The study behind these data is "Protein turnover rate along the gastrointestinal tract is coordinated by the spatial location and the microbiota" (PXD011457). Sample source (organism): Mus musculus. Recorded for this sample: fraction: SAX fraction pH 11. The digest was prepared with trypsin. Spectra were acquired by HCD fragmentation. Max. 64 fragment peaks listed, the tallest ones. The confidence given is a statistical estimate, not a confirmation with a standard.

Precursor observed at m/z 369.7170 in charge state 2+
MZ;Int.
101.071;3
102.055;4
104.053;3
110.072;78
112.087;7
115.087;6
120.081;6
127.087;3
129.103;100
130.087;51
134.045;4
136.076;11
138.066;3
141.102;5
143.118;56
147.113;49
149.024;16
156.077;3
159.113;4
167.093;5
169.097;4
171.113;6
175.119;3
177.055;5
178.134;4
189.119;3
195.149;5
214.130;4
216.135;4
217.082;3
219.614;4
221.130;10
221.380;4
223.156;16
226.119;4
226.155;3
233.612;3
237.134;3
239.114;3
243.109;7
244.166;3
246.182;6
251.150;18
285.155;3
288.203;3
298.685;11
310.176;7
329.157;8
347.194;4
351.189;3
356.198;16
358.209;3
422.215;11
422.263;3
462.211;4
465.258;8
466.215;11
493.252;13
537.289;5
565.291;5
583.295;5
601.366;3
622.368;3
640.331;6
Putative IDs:
1. HLGNAVK, 99%
PTMs: none
Mass error: +1.4 ppm
Explained intensity: 54%
Species: Mus musculus
Precursor neutral mass: 737.419 Da
Order taken from the database: none
Peak identities: y1 = 147.113, y2 = 246.182, y4++ = 216.135, y6 = 601.366, b2 = 251.150, b4 = 422.215, b5 = 493.252, y1-H2O = 129.103, y1-NH3 = 130.087, a2 = 223.156, a5 = 465.258, GNA internal = 243.109, LGN internal = 285.155, imm. H = 110.072